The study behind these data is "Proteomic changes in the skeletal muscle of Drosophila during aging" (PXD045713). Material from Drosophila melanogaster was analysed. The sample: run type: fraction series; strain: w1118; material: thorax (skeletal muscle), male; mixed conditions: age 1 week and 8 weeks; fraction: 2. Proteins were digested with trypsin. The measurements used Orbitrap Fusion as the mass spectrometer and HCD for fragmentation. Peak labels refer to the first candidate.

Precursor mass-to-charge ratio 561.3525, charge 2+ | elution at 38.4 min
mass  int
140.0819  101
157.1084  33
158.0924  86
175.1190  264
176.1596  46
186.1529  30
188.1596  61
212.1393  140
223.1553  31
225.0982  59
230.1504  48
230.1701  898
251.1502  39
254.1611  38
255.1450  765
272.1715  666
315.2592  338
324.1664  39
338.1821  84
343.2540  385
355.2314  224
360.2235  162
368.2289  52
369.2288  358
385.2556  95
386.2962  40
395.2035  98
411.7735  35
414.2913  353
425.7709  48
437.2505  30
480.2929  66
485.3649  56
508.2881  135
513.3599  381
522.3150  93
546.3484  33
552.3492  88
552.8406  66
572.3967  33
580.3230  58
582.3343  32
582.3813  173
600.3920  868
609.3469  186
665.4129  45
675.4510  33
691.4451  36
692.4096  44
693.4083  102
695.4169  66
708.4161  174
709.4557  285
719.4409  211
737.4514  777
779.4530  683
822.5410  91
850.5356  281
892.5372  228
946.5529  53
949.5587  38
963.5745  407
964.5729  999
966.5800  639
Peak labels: 230.1701: intact tag, 600.3920: b4, 737.4514: b5, 255.1450: y2-NH3, 779.4530: y7, 272.1715: y2, 343.2540: b1, 513.3599: b3, 369.2288: b5^2+, 414.2913: b2, 315.2592: a1, 709.4557: a5, 850.5356: b6, 175.1190: y1, 719.4409: b5-H2O, 609.3469: y5, 708.4161: y6, 582.3813: b4-H2O, 360.2235: b5-H2O^2+, 395.2035: internal AVSH, 385.2556: y3, 522.3150: y4, 822.5410: a6, 552.3492: precursor-H2O^2+, 158.0924: y1-NH3, 338.1821: internal SHI, 552.8406: precursor-NH3^2+, 225.0982: internal SH, 485.3649: a3, 368.2289: y3-NH3, 425.7709: b6^2+, 386.2962: a2, 251.1502: internal HI, 324.1664: internal VSH, 254.1611: y2-H2O, 572.3967: a4, 157.1084: y1-H2O, 223.1553: internal HI-CO, 437.2505: internal VSHI
Possible identities:
- (tmt)-IAVSHIPR, 99%
Mods: a TMT 6/10/11-plex tag on the N-terminus; Molecular formula: C48[13C]4H89N14[15N]O12; Share of listed intensity explained: 72%; Backbone bonds with an ion: 7 of 7; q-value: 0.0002; Residues whose order the peaks leave open: none